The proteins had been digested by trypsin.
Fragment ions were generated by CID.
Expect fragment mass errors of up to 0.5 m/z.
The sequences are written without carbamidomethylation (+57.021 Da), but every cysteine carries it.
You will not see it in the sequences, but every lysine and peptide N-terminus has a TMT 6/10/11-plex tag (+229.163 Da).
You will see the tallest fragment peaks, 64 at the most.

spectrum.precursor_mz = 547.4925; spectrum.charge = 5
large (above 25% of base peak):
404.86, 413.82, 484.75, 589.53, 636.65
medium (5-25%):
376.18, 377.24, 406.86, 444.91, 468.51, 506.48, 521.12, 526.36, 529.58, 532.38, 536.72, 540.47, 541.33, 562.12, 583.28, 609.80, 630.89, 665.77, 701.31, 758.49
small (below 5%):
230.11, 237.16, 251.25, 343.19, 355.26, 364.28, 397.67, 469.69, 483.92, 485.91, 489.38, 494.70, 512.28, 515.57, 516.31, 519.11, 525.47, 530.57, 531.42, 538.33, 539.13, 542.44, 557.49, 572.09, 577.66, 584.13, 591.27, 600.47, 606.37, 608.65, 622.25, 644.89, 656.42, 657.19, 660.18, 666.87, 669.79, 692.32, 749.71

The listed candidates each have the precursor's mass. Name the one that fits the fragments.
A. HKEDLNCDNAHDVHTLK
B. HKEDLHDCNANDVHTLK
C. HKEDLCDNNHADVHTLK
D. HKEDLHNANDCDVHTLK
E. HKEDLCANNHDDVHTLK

Choice D (HKEDLHNANDCDVHTLK). Matched b and y ions: 9 for A, 16 for B, 10 for C, 19 for D and 10 for E.

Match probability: 0.99
Peak assignments: y1 = 376.18 | y5(2+) = 413.82 | b4(2+) = 484.75 | y2 = 489.38 | y13(3+) = 589.53 | b6(2+) = 609.80 | b12(3+) = 636.65 | y10(2+) = 701.31 | y11(2+) = 758.49